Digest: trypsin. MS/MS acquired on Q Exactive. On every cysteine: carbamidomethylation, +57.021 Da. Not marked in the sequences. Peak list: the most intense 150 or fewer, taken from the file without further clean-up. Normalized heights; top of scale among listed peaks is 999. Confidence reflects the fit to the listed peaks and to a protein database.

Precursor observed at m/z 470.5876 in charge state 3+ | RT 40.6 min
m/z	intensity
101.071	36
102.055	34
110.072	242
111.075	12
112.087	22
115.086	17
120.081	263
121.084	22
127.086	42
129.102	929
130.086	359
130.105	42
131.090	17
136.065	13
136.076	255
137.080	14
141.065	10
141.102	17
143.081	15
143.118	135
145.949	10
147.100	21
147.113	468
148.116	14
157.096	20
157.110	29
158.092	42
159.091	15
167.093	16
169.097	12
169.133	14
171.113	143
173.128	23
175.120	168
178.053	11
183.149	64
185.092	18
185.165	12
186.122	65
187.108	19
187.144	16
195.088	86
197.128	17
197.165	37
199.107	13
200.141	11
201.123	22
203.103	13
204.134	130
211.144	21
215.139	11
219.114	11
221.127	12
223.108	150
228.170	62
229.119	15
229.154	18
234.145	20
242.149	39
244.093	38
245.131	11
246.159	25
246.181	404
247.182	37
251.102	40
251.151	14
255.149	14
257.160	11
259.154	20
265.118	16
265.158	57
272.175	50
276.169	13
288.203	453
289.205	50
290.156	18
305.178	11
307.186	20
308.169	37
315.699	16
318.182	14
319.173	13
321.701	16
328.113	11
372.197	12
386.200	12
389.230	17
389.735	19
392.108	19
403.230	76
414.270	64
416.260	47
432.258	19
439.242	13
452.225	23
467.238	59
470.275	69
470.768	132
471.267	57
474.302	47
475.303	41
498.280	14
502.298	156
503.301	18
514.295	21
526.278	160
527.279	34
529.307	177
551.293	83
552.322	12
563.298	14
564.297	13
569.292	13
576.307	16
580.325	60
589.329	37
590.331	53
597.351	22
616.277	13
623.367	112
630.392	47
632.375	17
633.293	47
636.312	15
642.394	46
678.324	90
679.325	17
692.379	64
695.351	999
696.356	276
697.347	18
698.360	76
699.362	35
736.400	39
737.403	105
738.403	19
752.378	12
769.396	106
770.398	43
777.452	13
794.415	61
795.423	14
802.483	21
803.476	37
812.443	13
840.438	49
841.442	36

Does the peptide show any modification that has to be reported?
Yes, the peptide has oxidation on M3.

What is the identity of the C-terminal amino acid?
Arginine, R.

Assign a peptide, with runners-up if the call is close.
KIM(ox)EDFKVDLR
Confidence in the match: firm, 99%

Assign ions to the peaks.
y1+ +R 175.120; y2+ +L 288.203; y3+ +D 403.230; y4+ +V 502.298; y5+ +K 630.392; y5++ 315.699; y6+ +F 777.452; y6++ 389.230; b5+ 633.293; y1-H2O+ 157.110; y1-NH3+ 158.092; y3-NH3+ 386.200; y5-NH3++ 307.186; b3-NH3+ 372.197; b5-CH4SO+ 569.292; E immonium 102.055; R-NH3 immonium 112.087; F immonium 120.081; F immonium 13C 121.084; y2+ 13C 289.205; y4+ 13C 503.301